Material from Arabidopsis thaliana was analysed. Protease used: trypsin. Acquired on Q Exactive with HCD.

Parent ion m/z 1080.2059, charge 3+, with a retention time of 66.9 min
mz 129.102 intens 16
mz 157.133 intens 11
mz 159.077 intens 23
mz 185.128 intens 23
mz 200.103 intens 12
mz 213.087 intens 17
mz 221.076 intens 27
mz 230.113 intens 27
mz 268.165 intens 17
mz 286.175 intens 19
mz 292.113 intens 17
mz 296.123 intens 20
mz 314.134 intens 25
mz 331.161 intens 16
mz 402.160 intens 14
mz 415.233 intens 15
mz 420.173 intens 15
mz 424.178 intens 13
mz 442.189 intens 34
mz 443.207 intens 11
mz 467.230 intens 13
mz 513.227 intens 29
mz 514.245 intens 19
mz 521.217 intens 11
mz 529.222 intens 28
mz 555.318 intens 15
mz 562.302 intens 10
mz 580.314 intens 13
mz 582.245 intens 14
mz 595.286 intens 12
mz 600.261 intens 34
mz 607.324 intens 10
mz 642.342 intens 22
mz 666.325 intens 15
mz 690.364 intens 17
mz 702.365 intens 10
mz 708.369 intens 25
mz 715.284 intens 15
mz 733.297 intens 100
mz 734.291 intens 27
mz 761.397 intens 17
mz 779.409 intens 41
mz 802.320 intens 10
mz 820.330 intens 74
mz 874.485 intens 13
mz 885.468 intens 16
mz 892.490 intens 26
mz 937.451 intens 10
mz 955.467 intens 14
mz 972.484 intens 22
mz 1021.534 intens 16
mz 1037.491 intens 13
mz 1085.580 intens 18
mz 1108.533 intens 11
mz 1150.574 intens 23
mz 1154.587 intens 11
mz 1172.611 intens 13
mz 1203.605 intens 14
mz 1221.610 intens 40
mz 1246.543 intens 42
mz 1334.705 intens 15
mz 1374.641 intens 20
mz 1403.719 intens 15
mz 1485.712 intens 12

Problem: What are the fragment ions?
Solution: y2 +SD at 221.076, y3 +A at 292.113, y4 +Q at 420.173, y5 +T at 521.217, y7 +PD at 733.297, y8 +S at 820.330, y12 at 1246.543, y13 +K at 1374.641, b2 +IA at 185.128, b3 +T at 286.175, b5 +FF at 580.314, b6 +Q at 708.369, b7 +A at 779.409, b8 +I at 892.490, b9 +E at 1021.534, b10 +E at 1150.574, b11 +A at 1221.610, b12 +I at 1334.705, y4-H2O at 402.160, y7-H2O at 715.284, y8-H2O at 802.320, b3-H2O at 268.165, b4-H2O at 415.233, b5-H2O at 562.302, b6-H2O at 690.364, b7-H2O at 761.397, b8-H2O at 874.485, b11-H2O at 1203.605, b13-H2O at 1403.719, a2 at 157.133, int. AS at 159.077, int. QA at 200.103, int. PD at 213.087, int. TQ at 230.113, int. PES-H2O at 296.123, int. PES at 314.134, int. TTQ at 331.161, int. PDTQ at 442.189, int. ATFF at 467.230, int. PDTQA at 513.227, int. PESIS at 514.245, int. PDTQAS at 600.261

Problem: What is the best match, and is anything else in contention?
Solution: {"IATFFQAIEEAISITTQKPESISPDTQASD": 0.99}